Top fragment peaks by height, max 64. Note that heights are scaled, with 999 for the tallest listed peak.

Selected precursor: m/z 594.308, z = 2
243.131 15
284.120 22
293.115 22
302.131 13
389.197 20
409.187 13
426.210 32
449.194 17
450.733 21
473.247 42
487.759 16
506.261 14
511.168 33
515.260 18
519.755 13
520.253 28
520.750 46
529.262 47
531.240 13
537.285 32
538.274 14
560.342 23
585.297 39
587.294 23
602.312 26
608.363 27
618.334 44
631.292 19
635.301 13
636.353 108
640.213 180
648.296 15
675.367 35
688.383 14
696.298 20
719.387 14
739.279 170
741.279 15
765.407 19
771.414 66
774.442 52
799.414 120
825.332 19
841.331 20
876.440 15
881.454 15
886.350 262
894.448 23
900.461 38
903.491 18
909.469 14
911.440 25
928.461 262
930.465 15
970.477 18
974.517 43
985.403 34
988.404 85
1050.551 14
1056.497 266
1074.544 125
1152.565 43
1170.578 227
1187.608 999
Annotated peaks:
y(3)+ +EQL 389.197
y(7)+ 894.448
y(8)+ +R 1050.551
b(3)+ +HRD 409.187
b(4)+ +K 537.285
b(5)+ +V 636.353
b(6)+ +Y 799.414
b(7)+ +E 928.461
y(2)-NH3+ 243.131
y(7)-H2O+ 876.440
b(4)-NH3+ 520.253
b(5)-H2O+ 618.334
b(7)-NH3+ 911.440
b(8)-H2O++ 519.755
a(5)+ 608.363
a(6)+ 771.414
a(7)+ 900.461
p-H2O++ 585.297
p+ 1187.608
int. DKVY 506.261
Top candidate: HRDKVYEQL
Est. probability: 99%
Modifications: none
Elemental formula: C52H82N16O16
Calculated mass: 1186.6095 Da
Bonds covered: 7 of 8
Protein match: Protein UXT (UXT, Q9UBK9)
Protein's organism: Homo sapiens
Observed mass: 1186.601 Da

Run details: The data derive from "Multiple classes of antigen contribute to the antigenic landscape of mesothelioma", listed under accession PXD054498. This one is from Homo sapiens. The peptides were not produced by a protease digestion step. The peptides were measured on Bruker Daltonics timsTOF series.